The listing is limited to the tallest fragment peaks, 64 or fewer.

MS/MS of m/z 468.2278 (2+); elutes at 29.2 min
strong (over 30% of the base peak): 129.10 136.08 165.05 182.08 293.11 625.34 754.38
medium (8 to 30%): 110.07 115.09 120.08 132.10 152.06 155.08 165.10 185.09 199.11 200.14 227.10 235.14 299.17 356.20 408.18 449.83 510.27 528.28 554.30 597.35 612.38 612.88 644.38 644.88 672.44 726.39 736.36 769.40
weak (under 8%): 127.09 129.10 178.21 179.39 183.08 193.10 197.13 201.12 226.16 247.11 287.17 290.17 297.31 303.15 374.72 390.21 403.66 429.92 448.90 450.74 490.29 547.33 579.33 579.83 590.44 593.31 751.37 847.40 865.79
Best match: AKSGPSPEY
Probability correct: 0.98
Modified residues: none
Elemental formula: C41H62N10O15
Precursor mass error: +1.5 ppm
Explained intensity: 42%
Bonds covered: 4 of 8
Protein: Atos homolog protein A (ATOSA, Q32MH5)
Organism: Homo sapiens
Precursor neutral mass: 934.441 Da
Residues whose order the peaks leave open: A1-K2, G4-S6, P7-E8
Fragment assignments: 182.08 = y1+, 754.38 = b8+, 136.08 = imm(Y), 293.11 = y2-H2O+, 408.18 = y3+, 736.36 = b8-H2O+, 227.10 = internal-PE, 200.14 = b2+, 528.28 = b6+, 199.11 = internal-PE-CO, 510.27 = b6-H2O+, 155.08 = internal-GP, 185.09 = internal-PS, 127.09 = internal-GP-CO, 287.17 = b3+

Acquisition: Material from Homo sapiens was analysed. The sample: extract: HLA-I bound peptides (immunoprecipitation). Prep note: protease digestion skipped. Acquisition: HCD on Orbitrap Fusion Lumos.